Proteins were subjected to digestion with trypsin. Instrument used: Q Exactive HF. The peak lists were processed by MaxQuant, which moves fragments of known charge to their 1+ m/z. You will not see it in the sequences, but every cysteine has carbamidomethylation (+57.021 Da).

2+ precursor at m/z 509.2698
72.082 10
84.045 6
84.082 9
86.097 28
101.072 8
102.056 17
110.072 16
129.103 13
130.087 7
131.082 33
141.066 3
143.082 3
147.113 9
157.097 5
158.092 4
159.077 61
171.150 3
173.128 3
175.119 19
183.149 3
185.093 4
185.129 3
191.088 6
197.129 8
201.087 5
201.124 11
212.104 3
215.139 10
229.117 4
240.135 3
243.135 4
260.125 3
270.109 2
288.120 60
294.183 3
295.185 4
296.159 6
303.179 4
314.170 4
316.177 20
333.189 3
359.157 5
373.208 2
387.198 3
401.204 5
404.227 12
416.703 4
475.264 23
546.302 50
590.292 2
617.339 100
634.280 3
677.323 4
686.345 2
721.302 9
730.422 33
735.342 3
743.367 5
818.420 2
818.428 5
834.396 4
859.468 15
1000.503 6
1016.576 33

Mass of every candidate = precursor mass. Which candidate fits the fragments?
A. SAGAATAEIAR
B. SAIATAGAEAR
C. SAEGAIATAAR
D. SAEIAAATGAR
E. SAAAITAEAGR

The answer is D. b and y ions with a match: 3 for A, 3 for B, 5 for C, 11 for D and 4 for E.

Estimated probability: 99%
Annotation:
mz,ion
84.045,immonium E-H2O
86.097,immonium L/I
102.056,immonium E
131.082,a2
141.066,b2-H2O
143.082,int AA
158.092,y1-NH3
159.077,b2
175.119,y1
185.129,int IA
201.087,int AE
215.139,int EI-CO
243.135,int EI
260.125,a3
270.109,b3-H2O
288.120,b3
296.159,int AEI-H2O
303.179,y3
314.170,int AEI
373.208,a4
387.198,y4-NH3
401.204,b4
404.227,y4
475.264,y5
546.302,y6
617.339,y7
730.422,y8
859.468,y9